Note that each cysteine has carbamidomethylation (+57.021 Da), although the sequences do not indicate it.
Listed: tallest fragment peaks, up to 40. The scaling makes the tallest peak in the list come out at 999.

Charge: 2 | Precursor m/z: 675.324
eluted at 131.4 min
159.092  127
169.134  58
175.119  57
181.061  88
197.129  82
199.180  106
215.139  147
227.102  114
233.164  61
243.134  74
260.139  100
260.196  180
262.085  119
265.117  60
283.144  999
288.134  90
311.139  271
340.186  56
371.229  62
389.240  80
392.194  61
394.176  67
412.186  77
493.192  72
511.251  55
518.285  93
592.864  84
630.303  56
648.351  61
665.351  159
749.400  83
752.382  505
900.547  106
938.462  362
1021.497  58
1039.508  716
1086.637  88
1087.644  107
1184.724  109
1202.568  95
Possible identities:
1) FYTWSFEELK: almost certain
Modifications: none | Calculated monoisotopic mass: 1348.6340 Da | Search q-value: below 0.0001 | Protein: Spermatogenesis-associated protein 20-like TRX domain-containing protein (aq_2146, O67902) | Protein's organism: Aquifex aeolicus | Stretches of unproven order: L9-K10
Marked peaks: y2 (260.196); y3 (389.240); y4 (518.285); y5 (665.351); y6 (752.382); y7 (938.462); y8 (1039.508); y9 (1202.568); b2 (311.139); b3 (412.186); y3-H2O (371.229); y8-H2O (1021.497); y8-H2O++ (511.251); b3-H2O (394.176); a2 (283.144); int(EL-CO) (215.139); int(EL) (243.134); int(TW-CO) (260.139); int(YT) (265.117); int(TW) (288.134); int(SFEE) (493.192); imm. W (159.092)

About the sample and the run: Organism of origin: Aquifex aeolicus. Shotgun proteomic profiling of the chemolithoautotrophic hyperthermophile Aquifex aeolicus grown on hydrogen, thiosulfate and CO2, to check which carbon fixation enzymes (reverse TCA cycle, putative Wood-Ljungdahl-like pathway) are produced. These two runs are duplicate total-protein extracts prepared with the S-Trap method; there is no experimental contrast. Cells lysed, total soluble and membrane proteins solubilised in 5% SDS, trypsin digested on S-Trap micro columns; nano-LC C18 (EASY-spray) on Q Exactive Plus, top-10 data-dependent acquisition, Proteome Discoverer/Sequest search. Enzymatic digestion was performed using trypsin. Spectra were acquired by HCD fragmentation.